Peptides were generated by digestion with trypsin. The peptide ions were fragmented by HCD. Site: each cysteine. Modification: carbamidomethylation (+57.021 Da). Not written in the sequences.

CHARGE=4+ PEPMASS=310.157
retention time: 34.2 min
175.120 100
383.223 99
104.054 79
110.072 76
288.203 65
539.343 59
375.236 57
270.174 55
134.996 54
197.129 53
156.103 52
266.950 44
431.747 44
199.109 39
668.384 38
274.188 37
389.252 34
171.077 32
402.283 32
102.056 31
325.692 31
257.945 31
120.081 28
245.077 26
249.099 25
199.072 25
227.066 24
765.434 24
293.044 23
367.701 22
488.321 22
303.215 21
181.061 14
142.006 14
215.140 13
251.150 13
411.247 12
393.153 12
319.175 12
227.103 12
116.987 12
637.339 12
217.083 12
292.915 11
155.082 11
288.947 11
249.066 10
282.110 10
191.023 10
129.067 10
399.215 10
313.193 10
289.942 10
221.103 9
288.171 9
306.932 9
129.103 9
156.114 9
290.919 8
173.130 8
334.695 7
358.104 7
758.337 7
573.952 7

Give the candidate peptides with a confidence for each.
EDMPPEHVRK
Confidence: confident

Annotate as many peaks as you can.
y6 2+: 383.223
immonium M: 104.054
immonium H: 110.072
y4: 539.343
y4 2+: 270.174
y7 2+: 431.747
y5: 668.384
y3: 402.283
a1: 102.056
y5-H2O 2+: 325.692
b2: 245.077
b2-H2O: 227.066
y6: 765.434
y2: 303.215
a2: 217.083
y7 3+: 288.171
y1-H2O: 129.103
y5 2+: 334.695
b3-H2O: 358.104

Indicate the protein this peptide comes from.
Pre-mRNA-processing-splicing factor 8 (PRPF8, Q6P2Q9), residues 59 to 68.

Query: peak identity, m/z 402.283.
That peak, m/z 402.283, is y3: the last 3 residues (VRK), charge 1+.

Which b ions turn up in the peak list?
b2.